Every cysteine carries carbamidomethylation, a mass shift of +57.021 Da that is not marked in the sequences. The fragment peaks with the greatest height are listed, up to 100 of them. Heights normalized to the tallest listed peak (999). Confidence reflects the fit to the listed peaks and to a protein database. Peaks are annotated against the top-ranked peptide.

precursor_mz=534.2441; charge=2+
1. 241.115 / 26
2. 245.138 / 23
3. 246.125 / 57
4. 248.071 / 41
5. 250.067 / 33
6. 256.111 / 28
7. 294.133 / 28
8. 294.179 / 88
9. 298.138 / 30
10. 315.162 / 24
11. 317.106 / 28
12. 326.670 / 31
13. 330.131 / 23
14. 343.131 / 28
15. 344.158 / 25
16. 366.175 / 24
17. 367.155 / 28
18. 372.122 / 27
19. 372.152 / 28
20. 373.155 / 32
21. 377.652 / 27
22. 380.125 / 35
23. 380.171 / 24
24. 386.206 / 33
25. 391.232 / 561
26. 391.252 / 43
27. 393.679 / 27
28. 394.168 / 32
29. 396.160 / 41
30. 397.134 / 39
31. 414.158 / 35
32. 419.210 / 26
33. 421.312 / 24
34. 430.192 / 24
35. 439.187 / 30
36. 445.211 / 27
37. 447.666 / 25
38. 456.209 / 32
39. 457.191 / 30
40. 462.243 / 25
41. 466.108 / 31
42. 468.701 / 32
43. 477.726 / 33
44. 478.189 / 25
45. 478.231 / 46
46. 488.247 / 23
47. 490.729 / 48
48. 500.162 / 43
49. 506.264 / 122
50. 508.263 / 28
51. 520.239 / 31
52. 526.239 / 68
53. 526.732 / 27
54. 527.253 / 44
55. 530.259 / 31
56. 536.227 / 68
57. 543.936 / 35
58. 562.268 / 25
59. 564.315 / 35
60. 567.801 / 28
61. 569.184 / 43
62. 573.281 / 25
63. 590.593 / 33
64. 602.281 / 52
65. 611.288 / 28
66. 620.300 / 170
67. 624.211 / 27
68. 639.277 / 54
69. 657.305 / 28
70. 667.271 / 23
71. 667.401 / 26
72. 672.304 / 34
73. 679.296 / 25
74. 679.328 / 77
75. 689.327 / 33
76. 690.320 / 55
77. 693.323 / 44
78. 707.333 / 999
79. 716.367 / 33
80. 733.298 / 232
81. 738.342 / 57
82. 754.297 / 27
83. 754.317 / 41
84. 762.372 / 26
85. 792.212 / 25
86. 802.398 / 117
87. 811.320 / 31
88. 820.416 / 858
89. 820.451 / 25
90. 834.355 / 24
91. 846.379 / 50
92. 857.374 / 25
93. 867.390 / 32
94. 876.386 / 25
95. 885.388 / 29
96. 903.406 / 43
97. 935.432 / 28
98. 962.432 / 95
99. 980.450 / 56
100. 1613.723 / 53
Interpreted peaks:
294.179  y2
391.232  y3
506.264  y4
620.300  y5
707.333  y6
820.416  y7
980.450  y8
490.729  y8²⁺
248.071  b2
488.247  y4-H2O
602.281  y5-H2O
689.327  y6-H2O
690.320  y6-NH3
802.398  y7-H2O
962.432  y8-H2O
315.162  internal LSN
317.106  internal SND
414.158  internal SNDP
430.192  internal LSND
Potential peptides: {"SCLSNDPFK": "very strong, 99%"}
Modified residues: only the fixed ones | Chemical formula: C45H70N12O16S | Error: -1.6 ppm | Share of listed intensity explained: 54% | Backbone bonds with an ion: 7 of 8 | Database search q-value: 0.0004 | Residues the ladder does not order: F8-K9

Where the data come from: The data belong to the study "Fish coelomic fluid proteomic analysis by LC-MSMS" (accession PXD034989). Enzyme used for proteolysis: trypsin. Analysis was carried out on timsTOF Pro.